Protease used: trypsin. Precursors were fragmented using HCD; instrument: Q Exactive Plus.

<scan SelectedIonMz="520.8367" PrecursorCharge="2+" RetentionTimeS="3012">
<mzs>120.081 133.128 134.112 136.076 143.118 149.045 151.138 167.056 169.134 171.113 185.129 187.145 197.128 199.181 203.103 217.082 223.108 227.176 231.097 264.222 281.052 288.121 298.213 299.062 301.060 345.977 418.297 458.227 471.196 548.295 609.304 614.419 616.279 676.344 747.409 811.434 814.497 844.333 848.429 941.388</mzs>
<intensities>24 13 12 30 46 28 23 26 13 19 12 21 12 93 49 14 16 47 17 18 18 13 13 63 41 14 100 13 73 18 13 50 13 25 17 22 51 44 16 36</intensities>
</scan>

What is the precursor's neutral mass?
In daltons, 1039.659, from (m/z − 1.00728) × 2.

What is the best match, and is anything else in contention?
LLAEPVPGIK[Label:2H(4)]
How sure: 0.99
Next best: none close

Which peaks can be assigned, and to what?
y1: 151.138
y2: 264.222
y4: 418.297
y6: 614.419
y8: 814.497
b2: 227.176
b3: 298.213
y1-H2O: 133.128
y1-NH3: 134.112
a2: 199.181

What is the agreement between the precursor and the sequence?
m/z calculated: 520.8362. Resulting error: +0.9 ppm.

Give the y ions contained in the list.
y1, y2, y4, y6 and y8.

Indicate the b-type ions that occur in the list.
b2 and b3.